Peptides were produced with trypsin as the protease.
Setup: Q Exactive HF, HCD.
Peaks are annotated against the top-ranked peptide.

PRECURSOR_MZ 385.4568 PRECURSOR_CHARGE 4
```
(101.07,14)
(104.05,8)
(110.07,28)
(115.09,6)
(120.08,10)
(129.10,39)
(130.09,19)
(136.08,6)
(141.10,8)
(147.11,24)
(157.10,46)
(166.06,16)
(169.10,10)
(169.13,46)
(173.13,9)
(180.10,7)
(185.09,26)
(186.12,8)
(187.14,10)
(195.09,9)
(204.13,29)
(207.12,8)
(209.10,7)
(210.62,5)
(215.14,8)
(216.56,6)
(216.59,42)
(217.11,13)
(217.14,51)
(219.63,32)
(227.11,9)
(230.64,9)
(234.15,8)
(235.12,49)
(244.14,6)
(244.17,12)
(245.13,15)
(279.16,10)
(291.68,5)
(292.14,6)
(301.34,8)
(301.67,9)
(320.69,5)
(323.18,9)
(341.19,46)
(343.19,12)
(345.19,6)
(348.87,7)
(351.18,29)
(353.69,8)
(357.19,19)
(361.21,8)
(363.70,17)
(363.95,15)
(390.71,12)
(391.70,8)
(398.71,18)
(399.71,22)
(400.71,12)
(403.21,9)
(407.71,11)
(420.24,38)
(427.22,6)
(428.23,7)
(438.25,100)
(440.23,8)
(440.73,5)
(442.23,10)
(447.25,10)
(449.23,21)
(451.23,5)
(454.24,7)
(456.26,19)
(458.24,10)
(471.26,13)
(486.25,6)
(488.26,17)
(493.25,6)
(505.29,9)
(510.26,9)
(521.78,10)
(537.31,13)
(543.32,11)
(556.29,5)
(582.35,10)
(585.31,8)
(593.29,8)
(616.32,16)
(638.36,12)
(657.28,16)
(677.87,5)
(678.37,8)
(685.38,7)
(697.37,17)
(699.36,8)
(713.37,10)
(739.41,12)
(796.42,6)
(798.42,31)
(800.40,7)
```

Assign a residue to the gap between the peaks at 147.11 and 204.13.
The peaks are 57.02 apart, matching glycine (G) with residue mass 57.02.

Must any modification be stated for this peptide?
No, there is none to report.

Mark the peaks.
147.11 -> y1 | 204.13 -> y2 | 341.19 -> y3 | 438.25 -> y4 | 219.63 -> y4++ | 537.31 -> y5 | 638.36 -> y6 | 739.41 -> y7 | 677.87 -> y12++ | 363.70 -> y13++++ | 185.09 -> b2 | 428.23 -> b4 | 800.40 -> b7 | 400.71 -> b7++ | 451.23 -> b8++ | 129.10 -> y1-H2O | 130.09 -> y1-NH3 | 186.12 -> y2-H2O | 323.18 -> y3-H2O | 420.24 -> y4-H2O | 391.70 -> b7-H2O++ | 442.23 -> b8-H2O++ | 157.10 -> a2 | 292.14 -> internal-PHG | 488.26 -> internal-SRPF | 585.31 -> internal-PSRPF | 713.37 -> internal-PSRPFQ | 101.07 -> imm(Q) | 110.07 -> imm(H) | 120.08 -> imm(F) | 363.95 -> y13++++ isotope | 678.37 -> y12++ isotope

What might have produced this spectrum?
1. SPSRPFQTTVPHGK 0.99